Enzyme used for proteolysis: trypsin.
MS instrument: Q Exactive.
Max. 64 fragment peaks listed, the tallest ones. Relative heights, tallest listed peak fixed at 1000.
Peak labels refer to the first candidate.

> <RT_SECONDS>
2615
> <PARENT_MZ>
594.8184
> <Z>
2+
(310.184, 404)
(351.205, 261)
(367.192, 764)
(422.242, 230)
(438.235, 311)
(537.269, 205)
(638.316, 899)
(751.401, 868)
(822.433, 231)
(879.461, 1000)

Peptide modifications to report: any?
Yep: cyclisation to pyroglutamate on the N-terminus.

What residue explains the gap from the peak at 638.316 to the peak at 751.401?
The gap equals 113.085 and corresponds to leucine or isoleucine (L/I), which has a residue mass of 113.084.

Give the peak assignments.
mz,ion
351.205,y3 +FGK
422.242,y4 +A
537.269,y5 +D
638.316,y6 +T
751.401,y7 +I
822.433,y8 +A
879.461,y9 +G
438.235,b5

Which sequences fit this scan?
[Gln->pyro-Glu]-QVVGAITDAFGK (confidence 0.99)

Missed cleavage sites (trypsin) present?
The peptide contains none.

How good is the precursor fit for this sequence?
Since the calculated m/z is 594.8166, the error works out to +3.0 ppm.